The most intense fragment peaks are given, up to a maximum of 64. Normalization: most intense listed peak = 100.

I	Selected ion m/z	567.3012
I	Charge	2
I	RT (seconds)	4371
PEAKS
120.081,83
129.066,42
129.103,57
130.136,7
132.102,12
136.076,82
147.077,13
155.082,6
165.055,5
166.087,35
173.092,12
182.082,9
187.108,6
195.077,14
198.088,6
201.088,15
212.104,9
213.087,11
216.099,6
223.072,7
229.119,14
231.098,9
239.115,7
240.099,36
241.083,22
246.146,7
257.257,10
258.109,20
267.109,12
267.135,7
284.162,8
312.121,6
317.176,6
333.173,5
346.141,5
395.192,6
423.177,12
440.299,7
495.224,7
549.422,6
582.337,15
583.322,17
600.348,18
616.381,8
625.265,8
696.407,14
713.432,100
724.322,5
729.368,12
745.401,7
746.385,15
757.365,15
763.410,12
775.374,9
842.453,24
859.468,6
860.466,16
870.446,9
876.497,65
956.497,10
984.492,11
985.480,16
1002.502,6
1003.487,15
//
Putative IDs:
  EQYPRTINI 99%
Chemical formula: C50H80N14O16 | Calculated monoisotopic mass: 1132.5877 Da | Precursor mass error: +0.2 ppm | Intensity explained: 43% | Bond coverage: 6 of 8 | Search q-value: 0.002 | Protein: Prolyl endopeptidase FAP (FAP, Q12884) | Protein positions: 242-250 | Order not fixed by the main ion series: E1-Q2, R5-T6
Interpreted peaks: [(713.43, "y6"), (136.08, "imm Y"), (876.50, "y7"), (240.10, "b2-H2O"), (241.08, "b2-NH3"), (258.11, "b2"), (985.48, "b8-NH3"), (757.37, "b6-H2O"), (582.34, "int. PRTIN"), (696.41, "y6-NH3"), (229.12, "y2-NH3"), (132.10, "y1"), (984.49, "b8-H2O"), (775.37, "b6"), (870.45, "b7-H2O"), (616.38, "y5"), (246.15, "y2"), (859.47, "y7-NH3"), (1002.50, "b8")]

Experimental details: The sample comes from Homo sapiens. The sample: material: lung tumor tissue; clinical group: non-small cell lung carcinoma; extract: MHC class I immunoprecipitation (W6/32), eluted peptides. The peptides under study were measured in the absence of a protease digestion step. Analysis was carried out on orbitrap.